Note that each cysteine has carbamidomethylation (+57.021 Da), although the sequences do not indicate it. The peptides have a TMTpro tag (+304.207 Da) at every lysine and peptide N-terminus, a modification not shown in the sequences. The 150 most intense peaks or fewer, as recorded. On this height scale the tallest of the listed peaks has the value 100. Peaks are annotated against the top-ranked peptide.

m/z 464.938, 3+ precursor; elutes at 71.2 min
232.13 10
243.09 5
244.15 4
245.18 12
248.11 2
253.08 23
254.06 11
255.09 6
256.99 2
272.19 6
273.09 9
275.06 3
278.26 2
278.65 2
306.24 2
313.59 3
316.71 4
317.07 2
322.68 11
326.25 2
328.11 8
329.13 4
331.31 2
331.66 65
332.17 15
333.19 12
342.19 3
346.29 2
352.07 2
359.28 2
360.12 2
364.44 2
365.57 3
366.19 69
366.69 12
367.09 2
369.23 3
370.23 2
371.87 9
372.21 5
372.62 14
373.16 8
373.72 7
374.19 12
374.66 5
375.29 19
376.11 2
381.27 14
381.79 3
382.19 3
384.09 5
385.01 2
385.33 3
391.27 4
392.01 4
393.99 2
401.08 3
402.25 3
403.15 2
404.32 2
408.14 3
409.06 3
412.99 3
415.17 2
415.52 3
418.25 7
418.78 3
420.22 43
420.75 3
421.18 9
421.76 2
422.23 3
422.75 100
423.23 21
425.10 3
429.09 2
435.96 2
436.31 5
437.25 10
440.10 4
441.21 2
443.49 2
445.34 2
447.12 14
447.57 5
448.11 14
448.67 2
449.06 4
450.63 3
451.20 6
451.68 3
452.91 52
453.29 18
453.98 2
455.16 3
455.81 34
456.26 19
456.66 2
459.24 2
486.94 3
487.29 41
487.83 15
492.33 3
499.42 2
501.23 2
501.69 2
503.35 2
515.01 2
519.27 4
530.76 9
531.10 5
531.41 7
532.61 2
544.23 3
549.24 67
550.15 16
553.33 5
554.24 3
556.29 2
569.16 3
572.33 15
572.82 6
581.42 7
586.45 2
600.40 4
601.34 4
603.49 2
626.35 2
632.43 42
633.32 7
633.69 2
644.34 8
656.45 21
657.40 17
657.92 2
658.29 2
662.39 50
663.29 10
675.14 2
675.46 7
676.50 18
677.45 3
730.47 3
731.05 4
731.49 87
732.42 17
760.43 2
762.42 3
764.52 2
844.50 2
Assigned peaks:
232.13  y2
333.19  y3
420.22  y4
549.24  y5
662.39  y6
331.66  y6++
381.27  y7++
404.32  b1
632.43  b3
731.49  b4
422.75  b5++
487.29  b6++
530.76  b7++
644.34  y6-H2O
572.33  b8-H2O++
550.15  y5 isotope
633.32  b3 isotope
663.29  y6 isotope
732.42  b4 isotope
Potential peptides:
#1 VDIVIESTGR | 0.99
Elemental formula: C54[13C]7H106N14[15N]2O20
Species: Streptomyces formicae
Stretches of unproven order: D2-I3, G9-R10

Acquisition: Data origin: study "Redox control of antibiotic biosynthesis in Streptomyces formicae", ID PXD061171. Origin (species): Streptomyces formicae. Experimental condition: material: whole-cell biomass; medium: SFM agar; time: 5 days growth. The proteins had been digested by trypsin. The fragmentation method was CID, and the measurements were made on Orbitrap Eclipse. Fragment m/z values are accurate only to about 0.5.